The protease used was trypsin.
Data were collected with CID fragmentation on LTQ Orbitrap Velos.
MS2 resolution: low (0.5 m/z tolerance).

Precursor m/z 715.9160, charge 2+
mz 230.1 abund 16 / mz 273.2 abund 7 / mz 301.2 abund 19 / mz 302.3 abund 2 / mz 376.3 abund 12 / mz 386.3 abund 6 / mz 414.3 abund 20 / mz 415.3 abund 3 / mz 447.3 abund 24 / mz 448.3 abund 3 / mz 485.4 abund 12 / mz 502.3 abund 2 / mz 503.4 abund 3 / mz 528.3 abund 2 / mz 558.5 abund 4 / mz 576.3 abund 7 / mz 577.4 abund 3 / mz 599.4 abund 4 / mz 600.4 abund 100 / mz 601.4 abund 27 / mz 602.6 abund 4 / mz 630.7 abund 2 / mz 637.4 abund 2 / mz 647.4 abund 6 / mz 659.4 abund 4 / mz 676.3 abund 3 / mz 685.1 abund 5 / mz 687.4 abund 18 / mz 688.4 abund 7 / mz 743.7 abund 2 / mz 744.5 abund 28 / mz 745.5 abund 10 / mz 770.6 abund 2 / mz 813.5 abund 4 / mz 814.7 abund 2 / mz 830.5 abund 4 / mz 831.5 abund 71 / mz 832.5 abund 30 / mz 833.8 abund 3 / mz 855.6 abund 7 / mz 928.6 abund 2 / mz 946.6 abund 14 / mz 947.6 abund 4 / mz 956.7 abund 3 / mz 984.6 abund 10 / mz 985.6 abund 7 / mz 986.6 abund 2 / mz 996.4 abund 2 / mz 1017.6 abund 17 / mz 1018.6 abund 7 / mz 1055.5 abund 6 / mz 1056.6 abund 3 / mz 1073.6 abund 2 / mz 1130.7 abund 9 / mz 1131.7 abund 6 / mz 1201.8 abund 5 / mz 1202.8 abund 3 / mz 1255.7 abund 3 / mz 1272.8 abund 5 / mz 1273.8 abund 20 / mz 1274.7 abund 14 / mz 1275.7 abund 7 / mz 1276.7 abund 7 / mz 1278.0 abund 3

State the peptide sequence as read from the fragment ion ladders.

Precursor m/z 715.9160 at 2+ works out to 1429.817 Da neutral mass.

Take water plus a proton (19.018) as the start and read the y series from the C-terminus:
y1 376.3: +357.3 = K(+229.16)
y2 447.3: +71.0 = A
y3 576.3: +129.0 = E
y4 647.4: +71.1 = A
y5 744.5: +97.1 = P
y6 831.5: +87.0 = S
y7 946.6: +115.1 = D
y8 1017.6: +71.0 = A
y9 1130.7: +113.1 = L/I
Subtract the last y ion from the whole peptide (MH+): 300.1 = A with the terminal +229.16

b series | from N-terminus | start H+ (1.007):
b1 301.2: +300.2 = A with the terminal +229.16
b2 414.3: +113.1 = L/I
b3 485.4: +71.1 = A
b4 600.4: +115.0 = D
b5 687.4: +87.0 = S
b7 855.6: +168.2 = perhaps A + P (order unknown)
b8 984.6: +129.0 = E
b9 1055.5: +70.9 = A
Interval from the last b ion to the full peptide (MH+ less H2O): 357.3 = K(+229.16)

Result: [TMT6plex]-AIADSPAEAK[TMT6plex], 1429.818 Da (calculated). Note that the steps do not separate L from I.

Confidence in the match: 0.99
Peak labels: {"y1": 376.3, "y2": 447.3, "y3": 576.3, "y4": 647.4, "y5": 744.5, "y6": 831.5, "y7": 946.6, "y8": 1017.6, "y9": 1130.7, "b1": 301.2, "b2": 414.3, "b3": 485.4, "b4": 600.4, "b5": 687.4, "b7": 855.6, "b8": 984.6, "b9": 1055.5, "y6-H2O": 813.5, "y7-H2O": 928.6, "a1": 273.2, "a2": 386.3, "a8": 956.7, "b2 isotope": 415.3, "y2 isotope": 448.3, "y3 isotope": 577.4, "b4 isotope": 601.4, "b5 isotope": 688.4, "y5 isotope": 745.5, "y6 isotope": 832.5, "y7 isotope": 947.6, "b8 isotope": 985.6, "y8 isotope": 1018.6, "b9 isotope": 1056.6, "y9 isotope": 1131.7}